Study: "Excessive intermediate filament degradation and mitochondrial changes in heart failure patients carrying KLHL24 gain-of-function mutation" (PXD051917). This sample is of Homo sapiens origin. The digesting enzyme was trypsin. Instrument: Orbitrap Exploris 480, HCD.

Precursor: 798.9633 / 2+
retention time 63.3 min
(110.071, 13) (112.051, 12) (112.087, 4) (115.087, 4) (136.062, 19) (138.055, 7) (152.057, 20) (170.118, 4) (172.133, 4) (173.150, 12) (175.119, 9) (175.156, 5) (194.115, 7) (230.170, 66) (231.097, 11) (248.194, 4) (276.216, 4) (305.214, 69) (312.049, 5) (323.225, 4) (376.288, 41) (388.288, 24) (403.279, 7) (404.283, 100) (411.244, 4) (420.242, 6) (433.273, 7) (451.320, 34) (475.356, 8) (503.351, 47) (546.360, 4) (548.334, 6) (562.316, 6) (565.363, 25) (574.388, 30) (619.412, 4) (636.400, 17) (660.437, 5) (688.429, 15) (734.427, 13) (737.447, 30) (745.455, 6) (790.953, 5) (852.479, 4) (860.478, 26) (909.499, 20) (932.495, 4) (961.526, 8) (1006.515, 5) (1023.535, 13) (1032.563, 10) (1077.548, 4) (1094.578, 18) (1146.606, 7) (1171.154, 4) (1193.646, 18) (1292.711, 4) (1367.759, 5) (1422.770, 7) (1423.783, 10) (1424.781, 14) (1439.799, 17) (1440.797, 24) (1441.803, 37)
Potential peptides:
1. [TMTpro]-VVANGDTANK[TMTpro] [99%]
Precursor mass error: -0.5 ppm | Bonds covered: 9 of 9 | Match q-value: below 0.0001 | Residues the ladder does not order: none
Ion assignments:
mz,ion
305.21,cleaved tag
376.29,a1
404.28,b1
451.32,y1
475.36,a2
503.35,b2
548.33,y2-NH3
565.36,y2
574.39,b3
636.40,y3
660.44,a4
688.43,b4
737.45,y4
745.46,b5
852.48,y5
860.48,b6
909.50,y6
961.53,b7
1006.52,y7-NH3
1023.54,y7
1032.56,b8
1077.55,y8-NH3
1094.58,y8
1146.61,b9
1193.65,y9